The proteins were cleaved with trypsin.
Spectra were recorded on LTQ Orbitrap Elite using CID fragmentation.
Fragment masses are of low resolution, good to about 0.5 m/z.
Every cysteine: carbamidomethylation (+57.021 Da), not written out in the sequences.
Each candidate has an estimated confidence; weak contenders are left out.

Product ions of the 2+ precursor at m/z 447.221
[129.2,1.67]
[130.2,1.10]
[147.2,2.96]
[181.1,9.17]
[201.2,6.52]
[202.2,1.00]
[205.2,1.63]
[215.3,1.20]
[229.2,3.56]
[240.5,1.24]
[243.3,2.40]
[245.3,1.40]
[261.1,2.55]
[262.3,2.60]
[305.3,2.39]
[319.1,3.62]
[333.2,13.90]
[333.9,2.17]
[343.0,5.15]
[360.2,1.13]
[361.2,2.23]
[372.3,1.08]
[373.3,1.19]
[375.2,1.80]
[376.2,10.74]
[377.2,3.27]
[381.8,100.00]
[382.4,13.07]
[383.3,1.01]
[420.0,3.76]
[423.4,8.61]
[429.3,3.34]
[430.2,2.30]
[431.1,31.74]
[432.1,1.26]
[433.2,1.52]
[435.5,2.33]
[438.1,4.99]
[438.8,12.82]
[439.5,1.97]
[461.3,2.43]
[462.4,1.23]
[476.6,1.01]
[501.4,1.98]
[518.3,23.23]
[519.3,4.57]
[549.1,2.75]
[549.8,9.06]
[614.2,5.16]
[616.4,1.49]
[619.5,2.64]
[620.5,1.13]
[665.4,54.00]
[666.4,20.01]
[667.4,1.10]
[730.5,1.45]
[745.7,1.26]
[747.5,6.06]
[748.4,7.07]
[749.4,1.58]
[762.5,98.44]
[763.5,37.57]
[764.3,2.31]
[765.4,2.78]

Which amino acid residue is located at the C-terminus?
K = lysine.

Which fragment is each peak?
147.2 → y1
461.3 → y3
518.3 → y4
665.4 → y5
333.2 → y5²⁺
762.5 → y6
381.8 → y6²⁺
229.2 → b2
376.2 → b3
619.5 → b5
747.5 → b6
201.2 → a2
377.2 → b3+i
519.3 → y4+i
620.5 → b5+i
666.4 → y5+i
763.5 → y6+i

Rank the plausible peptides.
MPFGWQK, high

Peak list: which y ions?
y1, y3, y4, y5 and y6.

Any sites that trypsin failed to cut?
There are none.